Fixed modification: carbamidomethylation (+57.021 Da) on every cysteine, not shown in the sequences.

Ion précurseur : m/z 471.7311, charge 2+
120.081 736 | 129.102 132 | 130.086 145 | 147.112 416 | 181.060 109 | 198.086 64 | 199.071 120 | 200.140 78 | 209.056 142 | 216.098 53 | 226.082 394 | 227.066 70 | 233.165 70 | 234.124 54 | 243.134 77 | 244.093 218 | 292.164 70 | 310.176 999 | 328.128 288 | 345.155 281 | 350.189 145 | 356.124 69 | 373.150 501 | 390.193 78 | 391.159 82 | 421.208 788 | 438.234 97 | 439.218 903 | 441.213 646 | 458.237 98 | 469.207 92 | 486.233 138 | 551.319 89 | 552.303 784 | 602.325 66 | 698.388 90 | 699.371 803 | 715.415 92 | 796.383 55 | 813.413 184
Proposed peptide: ENFLQ[+0.9840]YK
ID confidence: firm
Modified residues: deamidation on Q5 | Molecular formula: C44H63N9O14 | Calculated mass: 941.4494 Da | Backbone bonds with an ion: 6 of 6 | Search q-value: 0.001 | From protein: Pre-mRNA-splicing factor ATP-dependent RNA helicase-like protein cdc28 (cdc28, Q10752) | Location: 919-925 | Species: Schizosaccharomyces pombe
Matched peaks: 147.112 y1 | 310.176 y2 | 439.218 y3 | 552.303 y4 | 699.371 y5 | 350.189 y5^2 | 813.413 y6 | 244.093 b2 | 391.159 b3 | 129.102 y1-18 | 130.086 y1-17 | 292.164 y2-18 | 421.208 y3-18 | 796.383 y6-17 | 226.082 b2-18 | 227.066 b2-17 | 373.150 b3-18 | 486.233 b4-18 | 216.098 a2 | 243.134 internal LQ[+0.9840] | 120.081 F immonium

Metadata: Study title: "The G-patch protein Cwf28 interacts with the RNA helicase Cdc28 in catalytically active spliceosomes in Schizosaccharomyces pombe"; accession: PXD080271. Biological source: Schizosaccharomyces pombe. The sample: strain: h- cwf28-TAP::KanMX4; genotype: Cwf28 C-terminally TAP-tagged; material: tandem affinity purification eluate from cells; treatment: bait: Cwf28-TAP; medium: YE + 5S, 32 °C; extract: tandem affinity purification, tryptic digest. Digest: trypsin. The mass spectrometer used was LTQ Orbitrap Elite, with HCD as the fragmentation method.